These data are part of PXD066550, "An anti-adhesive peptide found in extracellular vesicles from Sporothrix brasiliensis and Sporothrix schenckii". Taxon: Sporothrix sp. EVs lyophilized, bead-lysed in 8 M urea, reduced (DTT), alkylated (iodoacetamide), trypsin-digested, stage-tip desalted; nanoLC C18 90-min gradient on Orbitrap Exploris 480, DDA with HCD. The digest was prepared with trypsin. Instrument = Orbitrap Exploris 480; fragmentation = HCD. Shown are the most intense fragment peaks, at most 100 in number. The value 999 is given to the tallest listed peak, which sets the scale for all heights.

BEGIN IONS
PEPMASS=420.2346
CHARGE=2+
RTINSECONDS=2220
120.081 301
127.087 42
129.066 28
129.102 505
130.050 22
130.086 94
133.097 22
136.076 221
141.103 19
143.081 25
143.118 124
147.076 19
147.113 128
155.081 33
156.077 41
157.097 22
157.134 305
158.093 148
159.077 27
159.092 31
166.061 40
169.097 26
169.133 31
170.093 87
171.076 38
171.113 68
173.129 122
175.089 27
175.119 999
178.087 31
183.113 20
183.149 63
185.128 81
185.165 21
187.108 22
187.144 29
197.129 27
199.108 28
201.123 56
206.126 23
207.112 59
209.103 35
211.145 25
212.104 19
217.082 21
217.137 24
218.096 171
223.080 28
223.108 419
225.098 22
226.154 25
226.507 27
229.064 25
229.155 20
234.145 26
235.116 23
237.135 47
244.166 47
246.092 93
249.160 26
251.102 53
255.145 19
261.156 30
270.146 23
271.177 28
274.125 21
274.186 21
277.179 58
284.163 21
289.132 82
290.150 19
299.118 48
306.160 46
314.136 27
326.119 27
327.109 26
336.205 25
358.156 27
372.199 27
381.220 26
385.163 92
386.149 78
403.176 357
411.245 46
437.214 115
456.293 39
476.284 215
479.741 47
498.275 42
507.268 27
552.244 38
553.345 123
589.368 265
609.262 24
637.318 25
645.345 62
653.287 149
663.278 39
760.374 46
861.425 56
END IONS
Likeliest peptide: SYISTIR (fair, 75%); another sequence or form (speculative, 25%)
Fragment assignments: 136.076 = imm. Y | 158.093 = y_1-NH3 | 175.119 = y_1 | 223.108 = a_2 | 251.102 = b_2 | 271.177 = y_2-NH3 | 476.284 = y_4 | 589.368 = y_5